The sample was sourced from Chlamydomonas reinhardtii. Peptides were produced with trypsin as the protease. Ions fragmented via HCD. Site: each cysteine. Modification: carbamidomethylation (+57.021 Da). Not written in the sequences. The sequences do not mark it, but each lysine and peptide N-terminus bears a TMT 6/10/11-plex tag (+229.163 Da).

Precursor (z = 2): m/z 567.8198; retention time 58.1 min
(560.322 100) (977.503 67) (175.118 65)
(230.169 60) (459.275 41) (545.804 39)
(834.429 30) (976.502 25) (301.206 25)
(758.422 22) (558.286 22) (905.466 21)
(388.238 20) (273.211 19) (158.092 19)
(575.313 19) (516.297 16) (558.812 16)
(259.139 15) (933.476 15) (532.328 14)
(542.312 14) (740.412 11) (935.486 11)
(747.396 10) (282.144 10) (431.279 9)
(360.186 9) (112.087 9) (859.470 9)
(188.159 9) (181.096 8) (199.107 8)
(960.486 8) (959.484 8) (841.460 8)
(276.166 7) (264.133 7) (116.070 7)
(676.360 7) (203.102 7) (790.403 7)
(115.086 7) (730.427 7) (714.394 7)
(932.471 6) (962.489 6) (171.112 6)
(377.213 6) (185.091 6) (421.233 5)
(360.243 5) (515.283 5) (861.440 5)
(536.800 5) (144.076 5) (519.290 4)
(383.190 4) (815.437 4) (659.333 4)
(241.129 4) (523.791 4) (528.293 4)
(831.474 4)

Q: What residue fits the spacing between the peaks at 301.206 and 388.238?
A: It works out to 87.032, which fits serine (S) (residue mass 87.032).

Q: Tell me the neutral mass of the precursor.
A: (m/z − 1.00728) × 2 = 1133.625 Da.

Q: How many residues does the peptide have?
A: Number of residues: 9.

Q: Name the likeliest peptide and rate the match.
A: ASATPTTTR
How sure: 99%

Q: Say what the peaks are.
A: 560.322: b4; 175.118: y1; 230.169: tag ion; 459.275: b3; 834.429: y8; 301.206: b1; 758.422: b6; 558.286: y5-NH3; 388.238: b2; 273.211: a1; 158.092: y1-NH3; 575.313: y5; 558.812: p-H2O²⁺; 259.139: y2-NH3; 532.328: a4; 542.312: b4-H2O; 740.412: b6-H2O; 747.396: y7; 431.279: a3; 360.186: y3-NH3; 112.087: immonium R-NH3; 859.470: b7; 181.096: internal TP-H2O; 199.107: internal TP; 841.460: b7-H2O; 276.166: y2; 676.360: y6; 203.102: internal TT; 730.427: a6; 171.112: internal TP-CO; 377.213: y3; 185.091: internal TT-H2O; 360.243: a2; 659.333: y6-NH3; 831.474: a7

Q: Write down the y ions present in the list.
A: y1, y2, y3, y5, y6, y7 and y8.

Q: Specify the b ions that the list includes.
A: b1, b2, b3, b4, b6 and b7.